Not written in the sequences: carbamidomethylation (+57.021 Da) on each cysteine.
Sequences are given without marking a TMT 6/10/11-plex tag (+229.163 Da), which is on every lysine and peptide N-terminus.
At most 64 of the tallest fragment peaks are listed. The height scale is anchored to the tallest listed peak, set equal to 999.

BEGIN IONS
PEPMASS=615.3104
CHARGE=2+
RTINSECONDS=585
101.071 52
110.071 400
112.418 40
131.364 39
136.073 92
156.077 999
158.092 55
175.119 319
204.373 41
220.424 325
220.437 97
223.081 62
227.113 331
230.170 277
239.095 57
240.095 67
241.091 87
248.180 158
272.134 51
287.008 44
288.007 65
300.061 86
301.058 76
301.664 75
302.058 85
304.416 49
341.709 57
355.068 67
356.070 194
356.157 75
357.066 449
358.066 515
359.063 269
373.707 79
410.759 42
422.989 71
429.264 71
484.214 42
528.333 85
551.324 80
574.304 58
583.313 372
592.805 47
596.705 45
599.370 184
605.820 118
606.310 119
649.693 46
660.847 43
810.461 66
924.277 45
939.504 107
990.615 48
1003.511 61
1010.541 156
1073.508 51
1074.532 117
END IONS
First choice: AQVAM(ox)QEAH 0.99
Modified residues: oxidation on M5 | Chemical formula: C48[13C]4H85N14[15N]O17S | Error: -0.9 ppm | Bond coverage: 7 of 8 | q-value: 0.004 | Cleavage: one end was not made by the enzyme | Order not fixed by the main ion series: A1-Q2
Matched peaks:
- 156.077: y1
- 110.071: Imm-H
- 583.313: p-CH4SO++
- 227.113: y2
- 230.170: whole tag
- 599.370: b4
- 1010.541: b8-CH4SO
- 606.310: p-H2O++
- 939.504: b7-CH4SO
- 528.333: b3
- 356.157: y3
- 429.264: b2
- 810.461: b6-CH4SO
- 1003.511: b7
- 101.071: Imm-Q
- 484.214: y4

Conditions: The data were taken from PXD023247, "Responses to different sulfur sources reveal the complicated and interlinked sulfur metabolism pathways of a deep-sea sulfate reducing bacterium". Material from Oceanidesulfovibrio marinus was analysed. The sample: run type: fraction series; strain: CS1; material: cells. The protease used was trypsin. Mass spectrometer: Q Exactive Plus. Fragmentation method: HCD.